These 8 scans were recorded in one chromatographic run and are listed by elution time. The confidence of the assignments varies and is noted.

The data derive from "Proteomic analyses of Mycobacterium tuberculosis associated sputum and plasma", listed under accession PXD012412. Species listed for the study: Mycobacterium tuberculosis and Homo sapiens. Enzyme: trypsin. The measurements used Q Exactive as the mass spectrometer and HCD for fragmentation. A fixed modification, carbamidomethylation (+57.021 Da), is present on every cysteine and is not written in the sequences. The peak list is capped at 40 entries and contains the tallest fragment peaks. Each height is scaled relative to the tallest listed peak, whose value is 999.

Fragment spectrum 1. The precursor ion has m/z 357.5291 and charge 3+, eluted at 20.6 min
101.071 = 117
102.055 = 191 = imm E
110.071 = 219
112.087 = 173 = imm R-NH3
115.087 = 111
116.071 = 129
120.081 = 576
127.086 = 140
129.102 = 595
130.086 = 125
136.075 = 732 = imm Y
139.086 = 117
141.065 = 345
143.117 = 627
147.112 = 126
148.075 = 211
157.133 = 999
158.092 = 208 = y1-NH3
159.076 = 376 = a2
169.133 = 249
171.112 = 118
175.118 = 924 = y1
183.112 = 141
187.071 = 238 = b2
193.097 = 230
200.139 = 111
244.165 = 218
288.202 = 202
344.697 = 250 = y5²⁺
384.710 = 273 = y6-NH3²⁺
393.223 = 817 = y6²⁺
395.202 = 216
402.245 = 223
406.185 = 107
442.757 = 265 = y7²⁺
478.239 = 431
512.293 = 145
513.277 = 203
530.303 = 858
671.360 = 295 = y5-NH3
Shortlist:
* GEVPPRYPR | 99%
Modified residues: none | Elemental formula: C48H75N15O13

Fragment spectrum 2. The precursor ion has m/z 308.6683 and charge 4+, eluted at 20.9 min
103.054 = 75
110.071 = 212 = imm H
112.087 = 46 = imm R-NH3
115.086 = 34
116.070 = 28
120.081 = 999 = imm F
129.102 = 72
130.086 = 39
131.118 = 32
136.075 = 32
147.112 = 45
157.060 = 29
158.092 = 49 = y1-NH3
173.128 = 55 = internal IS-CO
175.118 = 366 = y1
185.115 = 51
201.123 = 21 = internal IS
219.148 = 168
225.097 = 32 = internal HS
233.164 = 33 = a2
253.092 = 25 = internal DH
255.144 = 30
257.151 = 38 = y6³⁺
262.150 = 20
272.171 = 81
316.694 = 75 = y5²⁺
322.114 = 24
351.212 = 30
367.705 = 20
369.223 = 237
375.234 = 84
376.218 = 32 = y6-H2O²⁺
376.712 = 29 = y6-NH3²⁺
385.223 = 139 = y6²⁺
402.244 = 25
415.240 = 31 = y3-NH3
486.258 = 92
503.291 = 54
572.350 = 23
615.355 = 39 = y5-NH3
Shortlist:
* FISDHSITRR | 90%
Modified residues: none | Elemental formula: C53H86N18O16

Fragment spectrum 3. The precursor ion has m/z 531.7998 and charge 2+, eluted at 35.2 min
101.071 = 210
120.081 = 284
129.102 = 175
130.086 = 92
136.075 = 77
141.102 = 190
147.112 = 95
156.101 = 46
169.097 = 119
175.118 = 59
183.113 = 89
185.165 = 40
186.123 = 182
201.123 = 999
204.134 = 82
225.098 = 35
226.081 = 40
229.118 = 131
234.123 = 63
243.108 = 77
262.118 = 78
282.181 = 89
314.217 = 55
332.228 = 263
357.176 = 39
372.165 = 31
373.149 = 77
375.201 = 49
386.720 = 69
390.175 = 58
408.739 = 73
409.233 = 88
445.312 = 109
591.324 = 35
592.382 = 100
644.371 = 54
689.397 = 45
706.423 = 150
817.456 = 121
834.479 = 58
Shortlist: unidentified

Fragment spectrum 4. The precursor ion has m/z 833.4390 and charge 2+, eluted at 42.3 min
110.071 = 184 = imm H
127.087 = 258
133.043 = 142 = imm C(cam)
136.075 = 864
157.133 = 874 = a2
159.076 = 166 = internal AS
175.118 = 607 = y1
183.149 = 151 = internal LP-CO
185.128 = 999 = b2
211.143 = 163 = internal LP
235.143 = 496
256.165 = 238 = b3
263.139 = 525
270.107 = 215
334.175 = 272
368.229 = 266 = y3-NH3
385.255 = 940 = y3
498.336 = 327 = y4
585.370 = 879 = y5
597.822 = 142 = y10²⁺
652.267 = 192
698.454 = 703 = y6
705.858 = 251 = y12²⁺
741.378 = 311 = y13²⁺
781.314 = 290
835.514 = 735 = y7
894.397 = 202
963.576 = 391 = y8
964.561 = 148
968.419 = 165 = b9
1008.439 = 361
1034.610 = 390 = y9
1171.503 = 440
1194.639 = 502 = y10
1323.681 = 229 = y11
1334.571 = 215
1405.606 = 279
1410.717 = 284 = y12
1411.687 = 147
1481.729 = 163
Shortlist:
* ALASECAQHLSLPLR | 99%
Modified residues: only the fixed ones | Elemental formula: C71H120N22O22S
Apparently also in the isolation window: VYAYYNLEESCTR (2+, m/z 834.37): b2 at 263.14 | b3 at 334.18 | y5 at 652.27 | y6 at 781.31 | y7 at 894.40 | y8 at 1008.44 | y9 at 1171.50 | y10 at 1334.57 | y11 at 1405.61

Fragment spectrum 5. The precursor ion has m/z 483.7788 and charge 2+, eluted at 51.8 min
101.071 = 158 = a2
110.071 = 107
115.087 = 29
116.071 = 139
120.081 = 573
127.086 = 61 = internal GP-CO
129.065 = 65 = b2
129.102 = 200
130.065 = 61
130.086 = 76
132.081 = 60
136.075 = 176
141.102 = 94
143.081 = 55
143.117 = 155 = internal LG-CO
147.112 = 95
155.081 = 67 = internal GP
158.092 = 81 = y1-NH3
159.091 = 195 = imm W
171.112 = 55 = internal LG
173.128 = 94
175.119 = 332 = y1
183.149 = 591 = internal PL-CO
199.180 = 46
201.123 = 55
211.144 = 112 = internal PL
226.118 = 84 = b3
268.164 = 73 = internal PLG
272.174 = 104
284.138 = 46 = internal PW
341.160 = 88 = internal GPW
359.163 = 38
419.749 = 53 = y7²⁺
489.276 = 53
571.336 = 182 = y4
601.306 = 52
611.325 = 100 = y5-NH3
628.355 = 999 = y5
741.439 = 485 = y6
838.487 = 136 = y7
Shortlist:
* GAPLGPWLR | 99%
Modified residues: none | Elemental formula: C46H71N13O10

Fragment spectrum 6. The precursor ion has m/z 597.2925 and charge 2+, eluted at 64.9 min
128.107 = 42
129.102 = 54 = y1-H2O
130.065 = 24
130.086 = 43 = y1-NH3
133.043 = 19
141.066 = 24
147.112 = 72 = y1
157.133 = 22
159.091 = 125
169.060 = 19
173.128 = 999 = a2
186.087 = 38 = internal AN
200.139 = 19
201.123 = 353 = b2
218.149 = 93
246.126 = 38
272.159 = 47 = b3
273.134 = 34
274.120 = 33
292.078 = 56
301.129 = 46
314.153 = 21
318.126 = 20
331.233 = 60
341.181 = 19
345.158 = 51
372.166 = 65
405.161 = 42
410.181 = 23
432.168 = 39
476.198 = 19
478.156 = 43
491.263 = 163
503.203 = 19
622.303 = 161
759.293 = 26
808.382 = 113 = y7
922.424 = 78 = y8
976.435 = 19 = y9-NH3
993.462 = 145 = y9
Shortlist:
* LSANSQSPDFK | 90%
Modified residues: none | Elemental formula: C51H80N14O19

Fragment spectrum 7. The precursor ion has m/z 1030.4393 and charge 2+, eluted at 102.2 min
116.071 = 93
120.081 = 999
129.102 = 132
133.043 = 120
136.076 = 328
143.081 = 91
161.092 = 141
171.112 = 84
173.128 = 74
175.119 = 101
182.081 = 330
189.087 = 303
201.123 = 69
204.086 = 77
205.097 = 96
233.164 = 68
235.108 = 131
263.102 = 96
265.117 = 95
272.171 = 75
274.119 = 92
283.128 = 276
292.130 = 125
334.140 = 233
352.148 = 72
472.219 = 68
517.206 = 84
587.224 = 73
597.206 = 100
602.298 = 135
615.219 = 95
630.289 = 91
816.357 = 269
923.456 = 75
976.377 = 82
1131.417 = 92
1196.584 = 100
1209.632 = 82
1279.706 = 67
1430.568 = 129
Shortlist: unidentified

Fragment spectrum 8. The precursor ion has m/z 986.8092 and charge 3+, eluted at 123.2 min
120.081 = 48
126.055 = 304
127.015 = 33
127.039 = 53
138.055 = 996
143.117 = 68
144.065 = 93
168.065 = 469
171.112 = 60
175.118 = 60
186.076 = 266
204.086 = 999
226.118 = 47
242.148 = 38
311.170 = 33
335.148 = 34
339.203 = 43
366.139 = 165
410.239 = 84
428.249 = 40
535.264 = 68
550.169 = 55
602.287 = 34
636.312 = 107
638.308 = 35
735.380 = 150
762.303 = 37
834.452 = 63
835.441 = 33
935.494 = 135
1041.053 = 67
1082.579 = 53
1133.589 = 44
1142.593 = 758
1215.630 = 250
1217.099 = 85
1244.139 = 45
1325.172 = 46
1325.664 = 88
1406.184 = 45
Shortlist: no peptide assigned